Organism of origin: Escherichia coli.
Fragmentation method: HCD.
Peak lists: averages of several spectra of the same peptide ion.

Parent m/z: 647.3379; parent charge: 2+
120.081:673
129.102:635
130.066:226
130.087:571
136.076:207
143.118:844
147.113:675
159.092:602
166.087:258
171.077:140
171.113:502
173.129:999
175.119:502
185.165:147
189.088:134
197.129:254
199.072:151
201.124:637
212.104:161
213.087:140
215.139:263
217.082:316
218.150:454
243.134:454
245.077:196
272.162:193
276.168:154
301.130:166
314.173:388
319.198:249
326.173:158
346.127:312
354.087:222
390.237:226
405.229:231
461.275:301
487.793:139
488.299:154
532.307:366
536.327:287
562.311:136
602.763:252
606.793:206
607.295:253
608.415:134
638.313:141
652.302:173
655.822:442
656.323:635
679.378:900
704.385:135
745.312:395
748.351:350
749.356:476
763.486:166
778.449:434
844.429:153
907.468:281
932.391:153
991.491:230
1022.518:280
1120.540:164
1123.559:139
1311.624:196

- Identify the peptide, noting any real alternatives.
  GLTDEVFAAATAK
Confidence: 99%

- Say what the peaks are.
  679.38: y7
143.12: a2
147.11: y1
120.08: F immonium
201.12: y2-NH3
129.10: y1-H2O
130.09: y1-NH3
171.11: b2
218.15: y2
778.45: y8
532.31: y6
346.13: TDE internal
461.28: y5
1022.52: y10
319.20: y3
390.24: y4
272.16: b3
1123.56: y11

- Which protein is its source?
  Inner membrane protein YgaZ (ygaZ, P76630), residues 116 to 128.

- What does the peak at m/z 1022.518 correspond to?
  m/z 1022.518 = y10; the last 10 residues (DEVFAAATAK), charge 1+.

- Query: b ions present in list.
  b2 and b3.